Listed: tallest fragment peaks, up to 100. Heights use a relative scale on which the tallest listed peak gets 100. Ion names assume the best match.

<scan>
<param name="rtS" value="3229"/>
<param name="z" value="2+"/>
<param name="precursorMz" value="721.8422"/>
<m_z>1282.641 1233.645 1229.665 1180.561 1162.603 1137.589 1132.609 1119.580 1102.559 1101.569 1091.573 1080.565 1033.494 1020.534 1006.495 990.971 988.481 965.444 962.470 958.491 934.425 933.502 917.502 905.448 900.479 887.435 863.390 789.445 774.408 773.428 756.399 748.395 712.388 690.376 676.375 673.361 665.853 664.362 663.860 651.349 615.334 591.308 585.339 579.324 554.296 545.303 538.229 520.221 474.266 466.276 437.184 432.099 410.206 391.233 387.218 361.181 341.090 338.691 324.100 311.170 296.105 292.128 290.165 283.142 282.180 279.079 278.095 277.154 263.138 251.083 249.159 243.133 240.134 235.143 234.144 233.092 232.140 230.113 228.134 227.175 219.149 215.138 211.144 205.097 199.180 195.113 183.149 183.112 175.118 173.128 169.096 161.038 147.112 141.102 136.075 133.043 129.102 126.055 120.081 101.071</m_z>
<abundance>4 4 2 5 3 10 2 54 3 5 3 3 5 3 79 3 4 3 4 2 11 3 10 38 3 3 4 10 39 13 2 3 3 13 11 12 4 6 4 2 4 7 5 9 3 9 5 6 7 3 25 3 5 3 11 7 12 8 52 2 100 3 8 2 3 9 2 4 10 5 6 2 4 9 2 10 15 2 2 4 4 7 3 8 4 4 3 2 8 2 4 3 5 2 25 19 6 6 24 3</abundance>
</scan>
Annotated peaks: 175.118 y1 | 232.140 y2 | 361.181 y3 | 474.266 y4 | 545.303 y5 | 673.361 y6 | 774.408 y7 | 905.448 y8 | 1006.495 y9 | 1119.580 y10 | 1282.641 y11 | 324.100 b2 | 437.184 b3 | 538.229 b4 | 756.399 y7-H2O | 887.435 y8-H2O | 988.481 y9-H2O | 1101.569 y10-H2O | 1102.559 y10-NH3 | 520.221 b4-H2O | 133.043 a1 | 296.105 a2 | 215.138 int. LT | 230.113 int. TQ | 243.133 int. LE | 249.159 int. YL-CO | 277.154 int. YL | 101.071 imm. Q | 136.075 imm. Y
Top hit: C(+57.02)YLTMTQALEGR
Posterior probability: 0.99
Formula: C60H99N17O20S2
Theoretical neutral mass: 1441.6694 Da
Matched intensity: 59%
Bond coverage: 11 of 11
Neutral mass: 1441.670 Da
Residues whose order the peaks leave open: none
Apparently also in the isolation window: LPAAASGDMVLATVK, charge 2, m/z 722.40; its peaks: 147.112 y1 | 211.144 b2 | 282.180 b3 | 933.502 y9 | 1020.534 y10 | 1091.573 y11 | 1162.603 y12 | 1233.645 y13

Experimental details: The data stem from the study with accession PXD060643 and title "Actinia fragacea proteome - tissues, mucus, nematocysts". Sample species: Actinia fragacea. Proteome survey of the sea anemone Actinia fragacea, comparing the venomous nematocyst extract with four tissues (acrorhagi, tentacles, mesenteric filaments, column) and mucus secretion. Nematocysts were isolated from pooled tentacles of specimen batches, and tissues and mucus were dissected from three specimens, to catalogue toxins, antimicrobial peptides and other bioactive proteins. Experimental condition: material: nematocysts; extract: SDT buffer protein extract, trypsin digest. Protein cleavage by trypsin. The mass spectrometer was Q Exactive HF.